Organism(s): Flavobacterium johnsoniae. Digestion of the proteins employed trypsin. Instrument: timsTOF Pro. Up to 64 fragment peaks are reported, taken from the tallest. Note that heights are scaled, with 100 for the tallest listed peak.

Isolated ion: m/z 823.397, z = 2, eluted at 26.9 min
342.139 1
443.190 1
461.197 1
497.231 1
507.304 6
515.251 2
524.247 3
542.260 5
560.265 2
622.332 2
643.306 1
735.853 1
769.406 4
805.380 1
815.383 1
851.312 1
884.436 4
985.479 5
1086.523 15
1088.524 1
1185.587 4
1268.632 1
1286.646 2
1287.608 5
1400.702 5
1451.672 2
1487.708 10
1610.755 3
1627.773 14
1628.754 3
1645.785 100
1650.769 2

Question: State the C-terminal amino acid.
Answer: Arginine, i.e. R.

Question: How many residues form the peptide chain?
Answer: 15 residues.

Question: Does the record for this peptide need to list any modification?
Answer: No, none.

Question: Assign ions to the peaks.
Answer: 507.304 is y4, 622.332 is y5, 769.406 is y6, 884.436 is y7, 985.479 is y8, 1086.523 is y9, 1185.587 is y10, 1286.646 is y11, 1400.702 is y12, 1487.708 is y13, 461.197 is b5, 560.265 is b6, 1268.632 is y11-H2O, 735.853 is y13-NH3^2+, 342.139 is b4-H2O, 443.190 is b5-H2O, 542.260 is b6-H2O, 643.306 is b7-H2O, 1645.785 is prec

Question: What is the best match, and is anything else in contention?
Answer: GTSNTVTTDFDGKFR 0.99

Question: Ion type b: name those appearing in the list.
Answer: b5 and b6.

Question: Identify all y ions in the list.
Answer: y4, y5, y6, y7, y8, y9, y10, y11, y12 and y13.